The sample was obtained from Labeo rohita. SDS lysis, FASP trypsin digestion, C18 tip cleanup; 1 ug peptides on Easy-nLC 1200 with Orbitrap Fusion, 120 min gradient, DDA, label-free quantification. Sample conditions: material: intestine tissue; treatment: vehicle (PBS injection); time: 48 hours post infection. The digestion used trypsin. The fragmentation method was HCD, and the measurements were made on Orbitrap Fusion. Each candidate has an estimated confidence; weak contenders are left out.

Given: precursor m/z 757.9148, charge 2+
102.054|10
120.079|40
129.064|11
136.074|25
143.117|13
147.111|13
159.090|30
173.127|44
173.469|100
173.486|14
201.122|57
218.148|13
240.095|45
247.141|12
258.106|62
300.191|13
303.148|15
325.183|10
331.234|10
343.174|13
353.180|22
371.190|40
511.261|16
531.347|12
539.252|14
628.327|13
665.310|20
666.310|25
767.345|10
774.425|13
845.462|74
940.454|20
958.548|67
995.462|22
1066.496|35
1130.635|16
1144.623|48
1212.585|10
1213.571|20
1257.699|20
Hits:
#1 EQLWLANESLIAK	99%
Elemental formula: C69H111N17O21
Monoisotopic mass: 1513.8140 Da
Intensity explained: 51%
Bond coverage: 9 of 12
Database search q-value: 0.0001
Interpreted peaks: 102.054 a1; 147.111 y1; 159.090 imm W; 201.122 y2-NH3; 218.148 y2; 240.095 b2-H2O; 258.106 b2; 331.234 y3; 353.180 b3-H2O; 371.190 b3; 531.347 y5; 539.252 b4-H2O; 774.425 y7; 845.462 y8; 958.548 y9; 1144.623 y10; 1257.699 y11